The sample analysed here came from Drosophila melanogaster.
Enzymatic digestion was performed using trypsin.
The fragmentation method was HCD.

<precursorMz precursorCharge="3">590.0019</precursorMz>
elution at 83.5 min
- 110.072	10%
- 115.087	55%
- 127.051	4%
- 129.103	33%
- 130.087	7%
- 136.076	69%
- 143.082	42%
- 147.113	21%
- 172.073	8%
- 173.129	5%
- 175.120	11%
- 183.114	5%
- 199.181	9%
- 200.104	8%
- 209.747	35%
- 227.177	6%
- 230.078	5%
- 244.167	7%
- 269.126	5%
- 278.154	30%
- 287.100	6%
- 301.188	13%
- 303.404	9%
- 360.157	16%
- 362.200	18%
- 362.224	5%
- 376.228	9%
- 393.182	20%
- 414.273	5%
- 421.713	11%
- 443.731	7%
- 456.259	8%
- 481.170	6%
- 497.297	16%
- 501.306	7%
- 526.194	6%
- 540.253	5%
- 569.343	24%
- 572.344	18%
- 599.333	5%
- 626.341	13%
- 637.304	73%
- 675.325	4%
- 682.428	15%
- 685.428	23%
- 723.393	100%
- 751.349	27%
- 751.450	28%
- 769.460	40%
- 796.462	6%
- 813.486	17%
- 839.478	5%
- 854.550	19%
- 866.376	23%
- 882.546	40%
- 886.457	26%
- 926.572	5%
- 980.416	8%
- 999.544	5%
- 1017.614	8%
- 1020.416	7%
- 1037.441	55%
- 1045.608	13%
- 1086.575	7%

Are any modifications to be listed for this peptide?
No, there is none to report.

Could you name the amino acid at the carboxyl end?
Lysine, i.e. K.

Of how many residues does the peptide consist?
The peptide is 16 residues long.

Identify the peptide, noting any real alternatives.
KAYVHNELQIASIGPK (high)

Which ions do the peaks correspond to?
110.072 (immonium H) | 129.103 (y1-H2O) | 130.087 (y1-NH3) | 136.076 (immonium Y) | 147.113 (y1) | 183.114 (b2-NH3) | 244.167 (y2) | 301.188 (y3) | 414.273 (y4) | 421.713 (b7++) | 501.306 (y5) | 572.344 (y6) | 599.333 (b5) | 685.428 (y7) | 796.462 (y8-NH3) | 813.486 (y8) | 926.572 (y9)
Probable co-eluting peptide: RVEAILSIYPEGHKR [z=3] - 175.120 (y1) | 456.259 (b4) | 497.297 (y4) | 569.343 (b5) | 626.341 (y5) | 682.428 (b6) | 723.393 (y6) | 769.460 (b7) | 882.546 (b8) | 886.457 (y7) | 999.544 (y8) | 1045.608 (b9) | 1086.575 (y9)